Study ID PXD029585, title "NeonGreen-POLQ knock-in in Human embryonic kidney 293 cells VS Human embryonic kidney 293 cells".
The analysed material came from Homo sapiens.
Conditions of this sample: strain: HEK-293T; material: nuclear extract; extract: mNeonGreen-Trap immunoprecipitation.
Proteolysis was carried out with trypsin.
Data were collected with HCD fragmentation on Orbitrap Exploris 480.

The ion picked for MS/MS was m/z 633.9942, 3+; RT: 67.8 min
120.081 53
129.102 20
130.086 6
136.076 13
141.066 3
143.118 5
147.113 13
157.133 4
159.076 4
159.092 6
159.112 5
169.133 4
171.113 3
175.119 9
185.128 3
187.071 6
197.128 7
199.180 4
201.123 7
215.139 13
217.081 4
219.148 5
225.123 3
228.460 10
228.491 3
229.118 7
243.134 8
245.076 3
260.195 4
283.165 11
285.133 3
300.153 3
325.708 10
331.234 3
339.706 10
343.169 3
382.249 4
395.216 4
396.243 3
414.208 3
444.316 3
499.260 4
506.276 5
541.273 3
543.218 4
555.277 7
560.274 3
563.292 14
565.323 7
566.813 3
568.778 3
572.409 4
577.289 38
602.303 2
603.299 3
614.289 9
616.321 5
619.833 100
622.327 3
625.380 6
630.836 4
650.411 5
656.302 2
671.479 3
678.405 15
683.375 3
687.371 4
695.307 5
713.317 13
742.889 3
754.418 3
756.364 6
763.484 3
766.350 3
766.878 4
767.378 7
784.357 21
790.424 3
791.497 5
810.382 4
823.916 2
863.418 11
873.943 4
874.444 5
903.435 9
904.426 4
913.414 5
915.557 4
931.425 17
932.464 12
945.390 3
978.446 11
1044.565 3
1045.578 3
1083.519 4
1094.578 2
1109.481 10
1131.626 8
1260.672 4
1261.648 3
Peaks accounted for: immonium W 159.09, y1 175.12, b5++ 283.17, b6++ 339.71, b3 395.22, b7++ 396.24, y4 506.28, b5 565.32, y5-H2O 602.30, a6 650.41, b6 678.41, b7 791.50, y7 863.42, y8 978.45, b10 1094.58, y9 1109.48
Leading candidate: RTHLGLIMDGWNSMIR (confidence 0.99)
Formula: C82H134N26O22S2; Monoisotopic mass: 1898.9607 Da; Mass error: +0.0 ppm; Matched intensity: 15%; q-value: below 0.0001; Source protein: Phosphatidylinositol-3-phosphatase SAC1 (SACM1L, Q9NTJ5); Residues: 465-480; Taxon: Homo sapiens; Order not fixed by the main ion series: R1-H3, L4-G5, W11-N12, S13-I15